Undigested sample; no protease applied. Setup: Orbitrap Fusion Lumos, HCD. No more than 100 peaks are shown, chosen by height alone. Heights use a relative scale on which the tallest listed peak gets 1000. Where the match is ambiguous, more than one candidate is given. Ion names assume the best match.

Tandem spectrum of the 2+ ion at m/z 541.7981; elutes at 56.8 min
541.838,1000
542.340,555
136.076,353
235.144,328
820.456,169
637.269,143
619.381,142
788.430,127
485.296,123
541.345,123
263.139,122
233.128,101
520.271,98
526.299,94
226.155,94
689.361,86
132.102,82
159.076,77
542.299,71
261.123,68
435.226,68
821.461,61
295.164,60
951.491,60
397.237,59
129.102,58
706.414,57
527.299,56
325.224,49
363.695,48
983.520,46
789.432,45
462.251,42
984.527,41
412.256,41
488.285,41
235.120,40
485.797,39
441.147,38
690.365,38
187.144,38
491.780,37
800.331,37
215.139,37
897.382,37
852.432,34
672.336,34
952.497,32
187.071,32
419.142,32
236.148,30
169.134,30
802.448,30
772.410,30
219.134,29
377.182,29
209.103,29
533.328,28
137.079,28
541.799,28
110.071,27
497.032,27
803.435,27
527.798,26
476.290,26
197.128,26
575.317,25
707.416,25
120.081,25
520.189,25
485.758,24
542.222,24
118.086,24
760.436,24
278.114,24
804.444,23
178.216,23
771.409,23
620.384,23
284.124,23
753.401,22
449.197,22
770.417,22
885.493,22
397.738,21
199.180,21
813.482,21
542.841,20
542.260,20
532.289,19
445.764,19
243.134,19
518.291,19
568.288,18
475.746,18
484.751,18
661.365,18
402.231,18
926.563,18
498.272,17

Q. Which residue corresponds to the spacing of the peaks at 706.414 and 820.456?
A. Difference 114.042, in line with asparagine (N) (residue mass 114.043).

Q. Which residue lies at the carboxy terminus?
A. That is leucine or isoleucine (L/I).

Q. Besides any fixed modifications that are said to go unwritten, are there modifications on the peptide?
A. Negative.

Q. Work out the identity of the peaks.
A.
132.102 y1
295.164 y2
619.381 y5
706.414 y6
820.456 y7
983.520 y8
263.139 b2
377.182 b3
689.361 b6
788.430 b7
951.491 b8
802.448 y7-H2O
803.435 y7-NH3
672.336 b6-NH3
770.417 b7-H2O
771.409 b7-NH3
235.144 a2
661.365 a6
760.436 a7
541.799 precursor^2
226.155 internal PK
278.114 internal YN
325.224 internal PKV
412.256 internal SPKV
488.285 internal PKVY
136.076 immonium Y
137.079 immonium Y M+1
236.148 a2 M+1
620.384 y5 M+1
690.365 b6 M+1
707.416 y6 M+1
789.432 b7 M+1
804.444 y7-NH3 M+1
821.461 y7 M+1
952.497 b8 M+1
984.527 y8 M+1

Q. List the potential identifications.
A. VYNSPKVYL (0.99)